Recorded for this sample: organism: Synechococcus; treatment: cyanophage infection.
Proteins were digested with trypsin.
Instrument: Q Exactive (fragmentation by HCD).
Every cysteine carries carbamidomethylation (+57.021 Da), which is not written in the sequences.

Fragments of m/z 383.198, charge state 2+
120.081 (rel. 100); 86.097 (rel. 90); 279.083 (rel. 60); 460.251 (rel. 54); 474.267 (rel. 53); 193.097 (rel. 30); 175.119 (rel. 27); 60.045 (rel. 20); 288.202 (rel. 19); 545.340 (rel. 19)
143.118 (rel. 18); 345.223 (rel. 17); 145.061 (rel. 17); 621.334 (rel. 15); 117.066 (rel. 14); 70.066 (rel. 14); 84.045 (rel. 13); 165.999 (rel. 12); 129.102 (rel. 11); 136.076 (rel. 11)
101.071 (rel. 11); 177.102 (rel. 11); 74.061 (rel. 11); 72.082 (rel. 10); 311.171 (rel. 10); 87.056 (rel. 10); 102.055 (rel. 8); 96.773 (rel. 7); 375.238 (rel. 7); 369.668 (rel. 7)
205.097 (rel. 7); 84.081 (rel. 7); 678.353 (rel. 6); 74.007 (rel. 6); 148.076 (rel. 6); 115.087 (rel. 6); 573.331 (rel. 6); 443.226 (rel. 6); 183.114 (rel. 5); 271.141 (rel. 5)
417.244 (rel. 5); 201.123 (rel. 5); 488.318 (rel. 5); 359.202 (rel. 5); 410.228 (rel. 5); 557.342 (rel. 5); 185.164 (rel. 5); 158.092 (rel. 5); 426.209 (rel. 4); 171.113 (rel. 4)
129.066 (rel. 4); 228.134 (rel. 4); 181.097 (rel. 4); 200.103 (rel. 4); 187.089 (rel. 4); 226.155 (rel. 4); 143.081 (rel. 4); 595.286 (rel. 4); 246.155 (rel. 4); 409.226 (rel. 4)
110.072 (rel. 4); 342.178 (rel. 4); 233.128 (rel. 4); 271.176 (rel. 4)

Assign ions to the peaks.
175.119 y1 +R, 288.202 y2 +I, 417.244 y3 +E, 474.267 y4 +G, 621.334 y5 +F, 311.171 y5^2, 678.353 y6 +G, 145.061 b2 +SG, 158.092 y1-NH3, 271.176 y2-NH3, 60.045 a1, 117.066 a2, 177.102 int(GF-CO), 205.097 int(GF), 84.045 imm E-H2O, 86.097 imm L/I, 102.055 imm E, 120.081 imm F

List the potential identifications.
SGFGEIR (prob. 99%)

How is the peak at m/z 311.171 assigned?
The annotation at m/z 311.171 is y5^2, which stands for the last 5 residues (FGEIR), charge 2+.

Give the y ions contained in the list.
y1, y2, y3, y4, y5 and y6.

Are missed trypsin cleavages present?
Missed cleavages: none.